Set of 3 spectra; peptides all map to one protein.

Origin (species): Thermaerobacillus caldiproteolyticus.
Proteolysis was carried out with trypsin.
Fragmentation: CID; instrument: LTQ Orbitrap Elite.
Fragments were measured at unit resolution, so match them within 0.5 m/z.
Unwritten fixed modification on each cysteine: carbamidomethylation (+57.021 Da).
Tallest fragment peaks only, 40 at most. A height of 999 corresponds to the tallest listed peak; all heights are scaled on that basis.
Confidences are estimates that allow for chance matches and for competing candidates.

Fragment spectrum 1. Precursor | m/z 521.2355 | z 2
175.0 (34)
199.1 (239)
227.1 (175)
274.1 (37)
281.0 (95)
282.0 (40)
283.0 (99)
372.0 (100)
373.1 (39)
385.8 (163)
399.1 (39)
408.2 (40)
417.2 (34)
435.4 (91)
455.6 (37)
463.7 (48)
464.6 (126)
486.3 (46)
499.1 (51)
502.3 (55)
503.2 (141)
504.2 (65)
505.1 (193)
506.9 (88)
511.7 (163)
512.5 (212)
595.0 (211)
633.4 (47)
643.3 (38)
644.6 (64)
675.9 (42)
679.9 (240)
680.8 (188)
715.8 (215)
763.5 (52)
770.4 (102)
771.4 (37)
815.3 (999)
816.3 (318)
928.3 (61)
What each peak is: 815.3 y7, 408.2 y7 2+, 928.3 y8, 464.6 y8 2+, 227.1 b2, 199.1 a2, 486.3 a5, 512.5 p-H2O 2+, 816.3 y7 isotope
Possible sequences:
#1 LIGDDEHGW (confident, 98%)

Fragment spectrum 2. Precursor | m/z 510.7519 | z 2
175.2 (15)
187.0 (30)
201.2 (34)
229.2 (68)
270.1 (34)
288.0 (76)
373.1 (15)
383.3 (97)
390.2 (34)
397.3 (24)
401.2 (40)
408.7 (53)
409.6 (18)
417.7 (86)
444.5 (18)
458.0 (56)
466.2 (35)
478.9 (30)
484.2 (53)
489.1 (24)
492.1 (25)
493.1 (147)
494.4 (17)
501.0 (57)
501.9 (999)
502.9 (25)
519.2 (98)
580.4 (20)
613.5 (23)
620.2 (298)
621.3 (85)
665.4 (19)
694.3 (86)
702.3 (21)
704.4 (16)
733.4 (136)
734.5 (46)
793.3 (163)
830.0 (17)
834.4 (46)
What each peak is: 175.2 y1, 390.2 y3, 519.2 y4, 620.2 y5, 733.4 y6, 834.4 y7, 417.7 y7 2+, 187.0 b2, 288.0 b3, 401.2 b4, 270.1 b3-H2O, 383.3 b4-H2O, 484.2 b5-H2O, 501.9 p-H2O 2+, 621.3 y5 isotope, 734.5 y6 isotope
Possible sequences:
#1 DATLTENTR (confident, 99%)

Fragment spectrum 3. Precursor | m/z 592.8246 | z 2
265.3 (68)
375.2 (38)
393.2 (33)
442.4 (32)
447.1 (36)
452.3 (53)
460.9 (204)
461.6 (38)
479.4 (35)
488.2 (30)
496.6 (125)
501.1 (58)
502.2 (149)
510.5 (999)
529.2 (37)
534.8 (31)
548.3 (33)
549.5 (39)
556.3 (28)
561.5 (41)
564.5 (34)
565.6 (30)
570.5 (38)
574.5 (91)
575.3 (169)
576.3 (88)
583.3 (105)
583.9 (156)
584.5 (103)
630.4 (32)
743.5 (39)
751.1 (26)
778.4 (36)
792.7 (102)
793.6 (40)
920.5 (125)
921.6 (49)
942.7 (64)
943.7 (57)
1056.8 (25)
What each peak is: 265.3 y2, 393.2 y3, 743.5 y6, 1056.8 y9, 442.4 b4, 792.7 b7, 920.5 b8, 460.9 b8 2+, 510.5 b9 2+, 375.2 y3-H2O, 561.5 b5-H2O, 583.9 p-H2O 2+, 793.6 b7 isotope, 921.6 b8 isotope
Possible sequences:
#1 KIAEHNVQVF (confident, 99%)

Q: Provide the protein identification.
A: Phosphoenolpyruvate carboxykinase (ATP) (pckA, A0A7V9Z4I8).

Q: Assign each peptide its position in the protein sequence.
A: LIGDDEHGW (250-258), DATLTENTR (311-319), KIAEHNVQVF (413-422).

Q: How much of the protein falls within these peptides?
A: They account for 28 of the protein's 528 residues (5%).